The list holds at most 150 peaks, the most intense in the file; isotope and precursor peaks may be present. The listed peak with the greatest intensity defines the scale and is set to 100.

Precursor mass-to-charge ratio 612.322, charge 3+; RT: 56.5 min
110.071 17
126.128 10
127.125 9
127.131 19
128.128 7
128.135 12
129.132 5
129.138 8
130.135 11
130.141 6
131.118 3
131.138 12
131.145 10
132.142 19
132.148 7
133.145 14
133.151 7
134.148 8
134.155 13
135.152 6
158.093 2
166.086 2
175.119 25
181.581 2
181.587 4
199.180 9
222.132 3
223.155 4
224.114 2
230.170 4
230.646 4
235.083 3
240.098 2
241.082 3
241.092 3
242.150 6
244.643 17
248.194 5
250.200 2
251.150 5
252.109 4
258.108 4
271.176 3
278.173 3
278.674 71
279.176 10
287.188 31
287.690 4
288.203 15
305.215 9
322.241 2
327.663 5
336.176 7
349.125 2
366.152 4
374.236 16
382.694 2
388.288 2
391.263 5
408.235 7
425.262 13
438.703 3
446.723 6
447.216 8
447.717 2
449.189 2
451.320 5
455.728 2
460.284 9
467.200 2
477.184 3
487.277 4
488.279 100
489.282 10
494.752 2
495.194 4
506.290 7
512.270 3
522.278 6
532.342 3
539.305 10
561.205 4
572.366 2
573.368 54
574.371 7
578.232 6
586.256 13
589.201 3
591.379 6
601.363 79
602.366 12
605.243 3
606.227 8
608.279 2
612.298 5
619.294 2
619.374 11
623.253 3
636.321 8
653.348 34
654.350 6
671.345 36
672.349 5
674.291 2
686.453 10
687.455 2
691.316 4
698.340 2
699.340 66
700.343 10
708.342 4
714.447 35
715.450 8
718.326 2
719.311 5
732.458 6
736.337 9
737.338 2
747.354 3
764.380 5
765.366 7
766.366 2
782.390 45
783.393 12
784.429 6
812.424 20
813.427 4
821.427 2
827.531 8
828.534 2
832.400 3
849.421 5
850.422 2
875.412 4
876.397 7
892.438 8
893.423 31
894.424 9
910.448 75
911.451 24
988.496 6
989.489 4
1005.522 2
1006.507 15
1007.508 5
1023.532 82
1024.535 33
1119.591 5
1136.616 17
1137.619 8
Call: (tmtpro)-S(ph)NIIIQENNHIR
Confidence: 99%
Runners-up: -
Cleavages seen: 10 of 11 | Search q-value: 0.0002 | Organism: Plasmodium falciparum | Order not fixed by the main ion series: S1-N2
Ions assigned: imm(H) at 110.07; tag reporter at 126.13; tag reporter at 127.13; tag reporter at 127.13; tag reporter at 128.13; tag reporter at 128.14; tag reporter at 129.13; tag reporter at 129.14; tag reporter at 130.14; tag reporter at 130.14; tag reporter at 131.14; tag reporter at 131.15; tag reporter at 132.14; tag reporter at 132.15; tag reporter at 133.15; tag reporter at 133.15; tag reporter at 134.15; tag reporter at 134.16; tag reporter at 135.15; y1-17 at 158.09; y1 at 175.12; internal-HI-28 at 223.16; internal-NH-28 at 224.11; internal-QE-18 at 240.10; internal-IQ at 242.15; internal-HI at 251.15; internal-NH at 252.11; internal-QE at 258.11; y2-17 at 271.18; y2 at 288.20; tag ion at 305.22; internal-NNH at 366.15; y6-18^2+ at 382.69; y3-17 at 408.24; y3 at 425.26; y7-18^2+ at 446.72; y7-17^2+ at 447.22; y7-17^2+ M+1 at 447.72; y7^2+ at 455.73; b2-98 at 488.28; b2-98 M+1 at 489.28; internal-ENNH at 495.19; y8^2+ at 512.27; y4-17 at 522.28; y4 at 539.31; b2 at 586.26; b3-98 at 601.36; b3-98 M+1 at 602.37; y5-17 at 636.32; y5 at 653.35; y5 M+1 at 654.35; a3 at 671.35; a3 M+1 at 672.35; b3 at 699.34; b3 M+1 at 700.34; b4-98 at 714.45; b4-98 M+1 at 715.45; y6-18 at 764.38; y6-17 at 765.37; y6-17 M+1 at 766.37; y6 at 782.39; y6 M+1 at 783.39; a4 at 784.43; b4 at 812.42; b4 M+1 at 813.43; b5-98 at 827.53; b5-98 M+1 at 828.53; y7-18 at 892.44; y7-17 at 893.42; y7-17 M+1 at 894.42; y7 at 910.45; y7 M+1 at 911.45; y8-18 at 1005.52; y8-17 at 1006.51; y8-17 M+1 at 1007.51; y8 at 1023.53; y8 M+1 at 1024.54; y9-17 at 1119.59; y9 at 1136.62; y9 M+1 at 1137.62

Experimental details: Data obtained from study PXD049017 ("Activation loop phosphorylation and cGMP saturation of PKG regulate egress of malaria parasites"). Organism(s): Plasmodium falciparum 3D7. The sample: strain: 3D7; material: schizonts; treatment: compound 2 for 2 h then washout for 15 min; extract: phosphopeptides (SMOAC TiO2 and Fe-NTA), high pH reversed-phase fraction; tmt mix: PKG-GFP control, pkg T695A and pkg T695E lines (rapamycin treated), 3 biological x 2 technical replicates; fraction: 4. Proteolysis was carried out with trypsin. Acquisition: HCD on Orbitrap Eclipse.